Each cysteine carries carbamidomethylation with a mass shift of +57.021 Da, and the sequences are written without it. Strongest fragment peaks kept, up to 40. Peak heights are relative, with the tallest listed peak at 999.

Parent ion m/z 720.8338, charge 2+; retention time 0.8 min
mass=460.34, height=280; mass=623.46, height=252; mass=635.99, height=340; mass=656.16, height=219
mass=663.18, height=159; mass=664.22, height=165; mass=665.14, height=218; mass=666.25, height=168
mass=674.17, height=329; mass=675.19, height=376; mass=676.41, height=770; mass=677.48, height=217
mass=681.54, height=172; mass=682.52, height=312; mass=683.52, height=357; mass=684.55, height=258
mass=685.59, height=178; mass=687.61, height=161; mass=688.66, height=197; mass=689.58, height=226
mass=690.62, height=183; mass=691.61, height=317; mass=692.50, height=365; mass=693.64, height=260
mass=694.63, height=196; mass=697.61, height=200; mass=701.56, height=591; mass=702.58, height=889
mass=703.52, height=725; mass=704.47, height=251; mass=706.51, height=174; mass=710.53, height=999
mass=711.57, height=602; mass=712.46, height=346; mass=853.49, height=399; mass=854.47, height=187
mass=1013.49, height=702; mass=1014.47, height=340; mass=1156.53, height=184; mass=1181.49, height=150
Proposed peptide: LGNE[Methyl]CETYAELK - 75%; LGNE[Methyl]CETYAEIK - 15%
These differ only by I and L, which have the same mass.
Observed mass: 1439.653 Da
Peaks accounted for, assuming the first: y4 at 460.34, y5 at 623.46, y10(2+) at 635.99, y6-H2O at 706.51, y7 at 853.49, y7 13C at 854.47, y8 at 1013.49, y8 13C at 1014.47, y9 at 1156.53, b10 at 1181.49

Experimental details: Digested with trypsin. The experiment used LTQ Orbitrap Velos as its mass spectrometer. Fragment m/z values are accurate only to about 0.5.